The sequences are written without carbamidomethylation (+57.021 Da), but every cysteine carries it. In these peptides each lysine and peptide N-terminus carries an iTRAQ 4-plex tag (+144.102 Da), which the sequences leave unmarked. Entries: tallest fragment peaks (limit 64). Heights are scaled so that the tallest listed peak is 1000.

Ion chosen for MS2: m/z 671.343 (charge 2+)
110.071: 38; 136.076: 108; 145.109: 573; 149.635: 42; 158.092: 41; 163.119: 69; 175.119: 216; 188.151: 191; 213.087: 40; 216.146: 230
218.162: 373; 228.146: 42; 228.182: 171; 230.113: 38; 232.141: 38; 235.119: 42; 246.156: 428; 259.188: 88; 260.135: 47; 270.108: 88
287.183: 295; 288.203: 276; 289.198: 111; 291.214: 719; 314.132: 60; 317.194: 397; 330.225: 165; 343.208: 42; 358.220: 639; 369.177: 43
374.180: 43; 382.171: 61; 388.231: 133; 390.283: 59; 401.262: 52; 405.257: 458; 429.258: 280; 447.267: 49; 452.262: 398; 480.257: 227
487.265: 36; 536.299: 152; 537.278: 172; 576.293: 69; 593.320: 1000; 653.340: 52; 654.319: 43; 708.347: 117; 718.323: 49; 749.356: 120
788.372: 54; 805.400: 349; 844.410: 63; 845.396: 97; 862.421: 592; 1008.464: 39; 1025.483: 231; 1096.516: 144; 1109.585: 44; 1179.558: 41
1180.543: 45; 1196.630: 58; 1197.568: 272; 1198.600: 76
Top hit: TAYGPN[Deamidated]GMNK
Confidence in the match: strong
Mods: deamidation on N6; Molecular formula: C52[13C]6H92N14[15N]2O18S; Calculated monoisotopic mass: 1340.6638 Da; Intensity explained: 63%; Bonds covered: 9 of 9; Observed mass: 1340.671 Da; Residues the ladder does not order: none
Matched peaks:
291.21: y1
405.26: y2
536.30: y3
593.32: y4
708.35: y5
805.40: y6
862.42: y7
1025.48: y8
1096.52: y9
246.16: b1
317.19: b2
480.26: b3
537.28: b4
749.36: b6
388.23: y2-NH3
576.29: y4-NH3
845.40: y7-NH3
1008.46: y8-NH3
788.37: b7-H2O
218.16: a1
289.20: a2
452.26: a3
213.09: internal PN[Deamidated]
270.11: internal GPN[Deamidated]
136.08: immonium Y
145.11: cleaved tag

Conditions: The biological source of the sample is Mus musculus. Sample conditions: material: sperm; itraq mix: Cmtm4 knockout and wild type. Protease for the digest: trypsin. Measured on Q Exactive.